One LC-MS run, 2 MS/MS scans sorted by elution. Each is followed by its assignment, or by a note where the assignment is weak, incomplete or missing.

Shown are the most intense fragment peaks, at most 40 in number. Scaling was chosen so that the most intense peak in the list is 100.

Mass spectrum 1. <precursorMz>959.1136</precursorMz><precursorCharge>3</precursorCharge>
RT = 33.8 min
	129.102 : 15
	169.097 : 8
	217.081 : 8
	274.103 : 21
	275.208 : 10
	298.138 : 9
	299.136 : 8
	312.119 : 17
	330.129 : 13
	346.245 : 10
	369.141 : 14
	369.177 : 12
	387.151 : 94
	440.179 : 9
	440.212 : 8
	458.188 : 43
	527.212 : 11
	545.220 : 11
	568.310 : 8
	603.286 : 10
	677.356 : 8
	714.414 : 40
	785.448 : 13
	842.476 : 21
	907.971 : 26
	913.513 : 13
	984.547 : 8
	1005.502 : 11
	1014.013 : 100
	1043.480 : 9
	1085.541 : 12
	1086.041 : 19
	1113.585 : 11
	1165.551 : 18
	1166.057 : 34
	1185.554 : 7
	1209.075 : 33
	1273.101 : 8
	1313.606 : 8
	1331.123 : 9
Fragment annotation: -
Hits: no reliable match
Observed mass: 2874.319 Da

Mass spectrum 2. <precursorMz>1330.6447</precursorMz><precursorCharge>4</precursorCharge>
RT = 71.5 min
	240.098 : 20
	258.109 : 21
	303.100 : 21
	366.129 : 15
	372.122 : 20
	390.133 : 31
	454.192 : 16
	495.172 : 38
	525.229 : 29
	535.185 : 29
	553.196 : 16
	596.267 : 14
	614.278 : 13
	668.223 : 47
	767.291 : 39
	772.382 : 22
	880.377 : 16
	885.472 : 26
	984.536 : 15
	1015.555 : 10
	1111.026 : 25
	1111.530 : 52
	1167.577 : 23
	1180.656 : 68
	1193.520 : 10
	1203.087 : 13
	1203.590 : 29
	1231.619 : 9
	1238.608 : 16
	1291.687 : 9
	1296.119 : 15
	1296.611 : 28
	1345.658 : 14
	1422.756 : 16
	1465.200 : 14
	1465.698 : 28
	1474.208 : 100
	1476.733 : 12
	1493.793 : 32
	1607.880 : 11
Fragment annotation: -
Hits: unidentified
Observed mass: 5318.550 Da

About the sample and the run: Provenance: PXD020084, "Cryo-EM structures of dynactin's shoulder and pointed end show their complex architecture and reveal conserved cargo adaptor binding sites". The sample under study is from Homo sapiens. Structural study of the dynactin complex combining cryo-EM with crosslinking mass spectrometry to build models of the shoulder and pointed end. Purified dynactin was crosslinked with BS3, digested, and crosslinked peptides were enriched by strong cation exchange and size exclusion chromatography fractionation before LC-MS/MS; crosslinks support subunit assignment. Recorded for this sample: run type: fraction series; material: purified dynactin complex from brain; treatment: BS3 crosslinking; dose: 1.5 mM BS3; time: 2 hours crosslinking at 4 °C; extract: peptide size exclusion crosslink enrichment; fraction: SEC fraction 10. The protease used was trypsin. The data come from Orbitrap Fusion Lumos.